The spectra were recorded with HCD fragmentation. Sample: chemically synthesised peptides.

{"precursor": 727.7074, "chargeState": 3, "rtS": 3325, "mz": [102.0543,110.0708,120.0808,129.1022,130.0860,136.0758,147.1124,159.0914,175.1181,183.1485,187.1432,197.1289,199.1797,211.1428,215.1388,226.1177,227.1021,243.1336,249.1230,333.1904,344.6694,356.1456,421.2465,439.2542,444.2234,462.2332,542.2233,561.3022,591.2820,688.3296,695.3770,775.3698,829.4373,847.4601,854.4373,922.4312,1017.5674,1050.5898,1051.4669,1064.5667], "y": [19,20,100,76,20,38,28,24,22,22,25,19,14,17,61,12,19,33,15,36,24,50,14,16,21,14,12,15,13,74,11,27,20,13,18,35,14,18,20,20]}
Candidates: {"ELLTFKDVAIEFSPEEWK": "very high"}
Theoretical neutral mass: 2180.1041 Da; Precursor mass error: -1.7 ppm; Order not shown by the fragments: E1-L2, L3-D7, V8-A9
Ion assignments:
  102.05 a1
  120.08 F immonium
  129.10 y1-H2O
  130.09 y1-NH3
  147.11 y1
  159.09 W immonium
  215.14 a2
  227.10 int(PE)
  243.13 b2
  249.12 int(TF)
  333.19 y2
  344.67 y5++
  356.15 int(PEE)
  439.25 b4-H2O
  444.22 y3-H2O
  462.23 y3
  542.22 int(PEEW)
  591.28 y4
  688.33 y5
  695.38 b12-NH3++
  775.37 y6
  829.44 b7-H2O
  847.46 b7
  922.43 y7
  1017.57 b9
  1051.47 y8